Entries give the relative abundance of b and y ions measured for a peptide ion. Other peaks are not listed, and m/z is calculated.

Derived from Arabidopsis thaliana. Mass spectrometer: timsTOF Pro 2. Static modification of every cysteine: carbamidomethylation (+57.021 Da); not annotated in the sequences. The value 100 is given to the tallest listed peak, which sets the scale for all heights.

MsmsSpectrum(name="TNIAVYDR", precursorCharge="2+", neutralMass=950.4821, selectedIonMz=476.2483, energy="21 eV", mzs=[453.209,552.278,623.315,736.399,850.442], intensities=[53.71,37.18,100.00,61.13,52.88], assignment=["y3","y4","y5","y6","y7"])

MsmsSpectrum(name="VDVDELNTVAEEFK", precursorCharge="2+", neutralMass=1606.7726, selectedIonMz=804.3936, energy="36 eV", mzs=[552.266,558.241,623.304,671.325,722.372,823.420,937.463,1050.547,1294.616], intensities=[57.32,54.15,42.04,100.00,63.04,28.66,65.62,47.14,59.23], assignment=["y4","b5","y5","b6","y6","y7","y8","y9","y11"])

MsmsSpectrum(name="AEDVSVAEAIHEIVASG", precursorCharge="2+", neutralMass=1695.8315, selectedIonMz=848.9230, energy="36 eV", mzs=[316.114,415.182,502.214,601.283,672.320,712.362,801.362,825.446,872.400,896.484,985.484,1025.526,1096.563,1251.585,1282.664,1364.669,1463.738,1534.775], intensities=[92.19,24.82,100.00,53.17,16.31,56.74,85.84,89.36,59.57,47.51,45.39,97.85,42.55,54.59,6.38,48.93,34.74,54.59], assignment=["b3","b4","b5","b6","b7","y7","b8","y8","b9","y9","b10","y10","y11","b12","y13","b13","b14","b15"])

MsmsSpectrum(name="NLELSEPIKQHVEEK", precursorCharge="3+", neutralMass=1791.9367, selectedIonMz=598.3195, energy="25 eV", mzs=[357.177,504.266,554.311,662.349,718.891,769.384,783.412,897.479,1107.616], intensities=[25.22,59.03,63.09,63.09,40.55,35.60,100.00,31.98,29.74], assignment=["b3","y4","y9(2+)","y11(2+)","y12(2+)","y6","y13(2+)","y7","y9"])

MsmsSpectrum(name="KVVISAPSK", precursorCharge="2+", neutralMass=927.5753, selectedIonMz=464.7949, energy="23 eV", mzs=[234.145,327.239,331.198,402.235,440.323,489.267,598.392,602.351,701.419,782.477,800.488], intensities=[74.46,60.89,82.62,52.20,47.29,88.04,46.19,40.21,100.00,31.52,42.94], assignment=["y2","b3","y3","y4","b4","y5","b6","y6","y7","b8","y8"])